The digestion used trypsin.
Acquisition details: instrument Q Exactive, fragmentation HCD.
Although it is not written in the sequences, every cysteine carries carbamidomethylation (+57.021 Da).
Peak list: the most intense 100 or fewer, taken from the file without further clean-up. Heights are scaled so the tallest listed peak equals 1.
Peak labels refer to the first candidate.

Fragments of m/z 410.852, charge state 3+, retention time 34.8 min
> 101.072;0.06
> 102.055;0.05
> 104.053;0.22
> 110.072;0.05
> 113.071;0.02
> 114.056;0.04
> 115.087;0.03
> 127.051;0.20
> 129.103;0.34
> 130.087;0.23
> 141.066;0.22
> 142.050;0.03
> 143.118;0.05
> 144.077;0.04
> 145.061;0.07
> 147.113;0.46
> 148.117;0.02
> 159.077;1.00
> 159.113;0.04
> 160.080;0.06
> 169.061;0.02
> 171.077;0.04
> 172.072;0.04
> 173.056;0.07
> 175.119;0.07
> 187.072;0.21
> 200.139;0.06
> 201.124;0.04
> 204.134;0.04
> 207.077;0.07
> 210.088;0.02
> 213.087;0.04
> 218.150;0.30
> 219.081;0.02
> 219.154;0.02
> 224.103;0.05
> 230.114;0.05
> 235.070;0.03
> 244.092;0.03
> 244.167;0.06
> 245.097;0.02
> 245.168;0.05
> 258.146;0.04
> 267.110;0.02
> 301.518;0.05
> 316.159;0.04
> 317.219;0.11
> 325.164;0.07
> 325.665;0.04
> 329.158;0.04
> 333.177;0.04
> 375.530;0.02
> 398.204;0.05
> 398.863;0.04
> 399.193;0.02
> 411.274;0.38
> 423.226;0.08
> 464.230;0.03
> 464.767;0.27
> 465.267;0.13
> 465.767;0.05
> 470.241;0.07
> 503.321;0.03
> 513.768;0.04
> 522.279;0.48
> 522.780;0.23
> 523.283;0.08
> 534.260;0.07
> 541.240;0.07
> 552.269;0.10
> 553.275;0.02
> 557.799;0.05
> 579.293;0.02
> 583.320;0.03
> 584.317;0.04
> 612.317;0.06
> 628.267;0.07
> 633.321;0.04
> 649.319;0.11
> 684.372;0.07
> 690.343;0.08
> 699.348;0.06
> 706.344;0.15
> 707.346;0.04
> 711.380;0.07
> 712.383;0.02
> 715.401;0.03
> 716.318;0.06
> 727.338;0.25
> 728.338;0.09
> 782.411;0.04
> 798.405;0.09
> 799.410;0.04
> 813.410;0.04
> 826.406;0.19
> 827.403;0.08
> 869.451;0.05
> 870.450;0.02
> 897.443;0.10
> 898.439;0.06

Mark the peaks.
* 147.113 = y1
* 204.134 = y2
* 333.177 = y3
* 470.241 = y4
* 583.320 = y5
* 684.372 = y6
* 813.410 = y7
* 464.230 = y8^2+
* 173.056 = b2
* 129.103 = y1-H2O
* 130.087 = y1-NH3
* 398.204 = y7-H2O^2+
* 145.061 = a2
* 102.055 = immonium E
* 104.053 = immonium M
* 110.072 = immonium H
* 148.117 = y1 isotope

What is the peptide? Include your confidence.
GDMNETLHEGK, secure, 99%

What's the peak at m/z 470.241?
The ion at m/z 470.241 is y4, corresponding to the last 4 residues (HEGK), charge 1+.

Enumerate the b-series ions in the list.
b2.